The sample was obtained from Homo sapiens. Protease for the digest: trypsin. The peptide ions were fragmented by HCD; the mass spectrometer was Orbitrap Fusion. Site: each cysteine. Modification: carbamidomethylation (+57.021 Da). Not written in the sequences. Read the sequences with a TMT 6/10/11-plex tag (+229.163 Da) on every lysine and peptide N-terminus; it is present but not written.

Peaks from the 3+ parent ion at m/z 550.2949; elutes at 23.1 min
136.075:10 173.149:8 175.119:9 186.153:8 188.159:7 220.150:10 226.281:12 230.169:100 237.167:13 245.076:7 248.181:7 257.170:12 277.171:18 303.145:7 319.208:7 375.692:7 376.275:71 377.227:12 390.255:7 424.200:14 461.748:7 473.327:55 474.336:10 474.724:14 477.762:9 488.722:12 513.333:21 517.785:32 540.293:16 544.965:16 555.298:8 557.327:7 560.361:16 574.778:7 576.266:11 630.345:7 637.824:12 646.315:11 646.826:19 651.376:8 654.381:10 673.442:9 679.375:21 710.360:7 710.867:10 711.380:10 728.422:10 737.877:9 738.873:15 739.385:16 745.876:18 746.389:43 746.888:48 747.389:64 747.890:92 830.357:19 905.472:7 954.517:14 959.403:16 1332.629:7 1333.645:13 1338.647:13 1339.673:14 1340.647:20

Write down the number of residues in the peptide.
Peptide length = 10 residues.

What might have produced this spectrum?
CGERDELSPK (0.99)

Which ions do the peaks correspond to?
whole tag	230.169
y2^2+	237.167
y1	376.275
b5^2+	424.200
y2	473.327
b6^2+	488.722
y3	560.361
b3	576.266
y9^2+	630.345
y4	673.442
b5-NH3	830.357
b6-NH3	959.403

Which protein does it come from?
NGFI-A-binding protein 1 (NAB1, Q13506), residues 321 to 330.

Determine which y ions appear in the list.
y1, y2, y3, y4 and y9.

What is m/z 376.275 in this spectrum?
At m/z 376.275: y1, corresponding to the last residue (K), charge 1+.

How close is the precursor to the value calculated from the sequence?
Taking 550.2958 as the calculated m/z, the error equals -1.7 ppm.